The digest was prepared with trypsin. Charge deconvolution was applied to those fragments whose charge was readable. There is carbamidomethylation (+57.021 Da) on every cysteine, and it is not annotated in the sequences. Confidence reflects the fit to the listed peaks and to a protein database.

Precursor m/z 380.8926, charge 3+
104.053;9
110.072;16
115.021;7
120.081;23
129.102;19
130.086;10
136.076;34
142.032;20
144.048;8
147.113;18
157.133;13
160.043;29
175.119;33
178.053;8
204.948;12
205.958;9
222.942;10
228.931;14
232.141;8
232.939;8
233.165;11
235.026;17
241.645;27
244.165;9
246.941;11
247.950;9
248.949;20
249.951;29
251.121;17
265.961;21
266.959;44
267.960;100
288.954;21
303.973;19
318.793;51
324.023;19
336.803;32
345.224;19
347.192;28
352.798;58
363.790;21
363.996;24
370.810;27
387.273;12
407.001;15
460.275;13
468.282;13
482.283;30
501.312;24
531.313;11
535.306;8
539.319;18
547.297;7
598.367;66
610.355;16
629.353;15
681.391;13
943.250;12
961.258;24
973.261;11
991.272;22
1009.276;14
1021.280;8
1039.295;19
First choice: KPELAAAIAEK (0.90)
Formula: C51H89N13O16 | Calculated monoisotopic mass: 1139.6550 Da
Peak labels: [(129.102, "y(1)-H2O"), (130.086, "y(1)-NH3"), (147.113, "y(1)"), (347.192, "y(3)"), (460.275, "y(4)"), (468.282, "b(4)"), (531.313, "y(5)"), (539.319, "b(5)"), (610.355, "b(6)"), (681.391, "b(7)")]